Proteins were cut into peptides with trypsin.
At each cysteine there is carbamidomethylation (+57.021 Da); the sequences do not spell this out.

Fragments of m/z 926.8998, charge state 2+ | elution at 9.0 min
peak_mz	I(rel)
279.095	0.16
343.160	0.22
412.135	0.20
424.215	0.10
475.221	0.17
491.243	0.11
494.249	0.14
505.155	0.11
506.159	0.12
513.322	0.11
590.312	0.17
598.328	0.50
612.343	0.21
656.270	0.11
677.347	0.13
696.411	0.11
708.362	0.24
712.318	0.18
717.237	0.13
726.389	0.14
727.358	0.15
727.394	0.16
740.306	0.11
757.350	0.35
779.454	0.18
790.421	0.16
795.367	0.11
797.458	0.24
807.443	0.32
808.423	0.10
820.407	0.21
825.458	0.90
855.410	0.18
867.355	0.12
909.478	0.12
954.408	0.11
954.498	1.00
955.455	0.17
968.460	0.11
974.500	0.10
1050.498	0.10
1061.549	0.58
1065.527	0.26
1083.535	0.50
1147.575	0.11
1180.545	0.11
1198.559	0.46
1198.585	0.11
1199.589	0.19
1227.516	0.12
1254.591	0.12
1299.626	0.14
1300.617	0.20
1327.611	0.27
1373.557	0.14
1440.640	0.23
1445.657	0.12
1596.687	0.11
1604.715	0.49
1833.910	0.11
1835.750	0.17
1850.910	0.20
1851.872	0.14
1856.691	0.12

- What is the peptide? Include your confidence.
  ENVVRQVEEDENYDD
Assignment confidence: 99%

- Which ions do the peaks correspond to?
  [(412.135, "y3"), (343.160, "b3"), (598.328, "b5"), (726.389, "b6"), (825.458, "b7"), (954.498, "b8"), (1083.535, "b9"), (1198.559, "b10"), (1327.611, "b11"), (1604.715, "b13"), (424.215, "b4-H2O"), (807.443, "b7-H2O"), (808.423, "b7-NH3"), (1065.527, "b9-H2O"), (1180.545, "b10-H2O"), (712.318, "b12-H2O++"), (797.458, "a7"), (279.095, "int. YD")]

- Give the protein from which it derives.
  General transcriptional corepressor CYC8 (CYC8, P14922), residues 952 to 966.

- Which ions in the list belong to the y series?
  y3.

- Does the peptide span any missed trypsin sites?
  1, on the C-terminal side of R5.

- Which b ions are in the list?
  b3, b5, b6, b7, b8, b9, b10, b11 and b13.